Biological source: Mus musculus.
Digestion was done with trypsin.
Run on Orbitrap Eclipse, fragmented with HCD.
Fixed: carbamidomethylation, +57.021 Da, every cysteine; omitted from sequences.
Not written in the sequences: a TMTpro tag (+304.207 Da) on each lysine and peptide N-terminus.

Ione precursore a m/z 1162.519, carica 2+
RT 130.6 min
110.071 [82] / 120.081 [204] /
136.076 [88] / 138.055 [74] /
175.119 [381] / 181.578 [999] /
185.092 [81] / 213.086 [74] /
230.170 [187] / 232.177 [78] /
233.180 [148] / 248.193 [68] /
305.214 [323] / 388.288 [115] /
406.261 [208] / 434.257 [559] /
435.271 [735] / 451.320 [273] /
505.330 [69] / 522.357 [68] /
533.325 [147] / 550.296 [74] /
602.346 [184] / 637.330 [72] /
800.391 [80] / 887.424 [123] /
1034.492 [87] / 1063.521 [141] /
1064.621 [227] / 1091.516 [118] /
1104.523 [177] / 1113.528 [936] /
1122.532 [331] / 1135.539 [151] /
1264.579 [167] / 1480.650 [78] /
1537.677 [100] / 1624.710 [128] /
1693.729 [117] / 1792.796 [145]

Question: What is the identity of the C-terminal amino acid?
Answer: Residue: arginine (R).

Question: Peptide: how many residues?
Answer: The peptide is 17 residues long.

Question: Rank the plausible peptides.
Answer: EVS(+79.97)SGSEETFSYSDFLR
How sure: probable, 95%

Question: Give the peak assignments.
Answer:
imm. F	120.081
imm. Y	136.076
y1	175.119
cleaved tag	305.214
a1	406.261
b1	434.257
y3	435.271
a2	505.330
b2	533.325
y4	550.296
b3-H3PO4	602.346
y5	637.330
y6	800.391
y7	887.424
y8	1034.492
b8-H3PO4	1091.516
precursor-H3PO4²⁺	1113.528
y9	1135.539
y10	1264.579
y12	1480.650
y13	1537.677
y14	1624.710
y15-H3PO4	1693.729
y16-H3PO4	1792.796

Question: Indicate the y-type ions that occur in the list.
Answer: y1, y3, y4, y5, y6, y7, y8, y9, y10, y12, y13 and y14.

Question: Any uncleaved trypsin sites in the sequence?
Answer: No missed cleavages.

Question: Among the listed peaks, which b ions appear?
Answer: b1 and b2.